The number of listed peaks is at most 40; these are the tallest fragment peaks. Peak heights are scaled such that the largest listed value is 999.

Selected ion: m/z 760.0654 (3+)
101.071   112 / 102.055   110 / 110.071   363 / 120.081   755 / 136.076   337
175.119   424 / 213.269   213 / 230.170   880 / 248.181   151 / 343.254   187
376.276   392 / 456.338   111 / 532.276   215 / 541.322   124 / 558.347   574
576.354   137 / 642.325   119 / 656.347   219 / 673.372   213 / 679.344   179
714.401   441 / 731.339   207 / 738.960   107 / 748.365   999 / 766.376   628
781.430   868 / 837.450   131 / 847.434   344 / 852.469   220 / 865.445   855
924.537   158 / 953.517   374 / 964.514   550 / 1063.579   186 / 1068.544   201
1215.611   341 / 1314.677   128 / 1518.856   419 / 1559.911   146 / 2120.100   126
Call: (tmt)-GMNFSVVVFDTAPTGHTLR, very high
Formula: C99[13C]4H161N26[15N]O29S; Calculated monoisotopic mass: 2277.1779 Da; Mass error: -1.5 ppm; Intensity explained: 65%; Backbone bonds with an ion: 11 of 18; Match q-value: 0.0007
Peak labels: 110.071 = imm(H), 120.081 = imm(F), 175.119 = y1, 230.170 = tag ion, 532.276 = b3, 679.344 = b4, 748.365 = b5-H2O, 766.376 = b5, 781.430 = y7, 837.450 = a6, 847.434 = b6-H2O, 852.469 = y8, 865.445 = b6, 953.517 = y9, 964.514 = b7, 1063.579 = b8, 1068.544 = y10, 1215.611 = y11, 1314.677 = y12

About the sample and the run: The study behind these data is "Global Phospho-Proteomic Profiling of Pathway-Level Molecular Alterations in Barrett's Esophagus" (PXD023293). The biological source of the sample is Homo sapiens. The protease used was trypsin. The measurements were made on Q Exactive HF-X. The software merged each recognised isotope cluster into one peak at charge 1.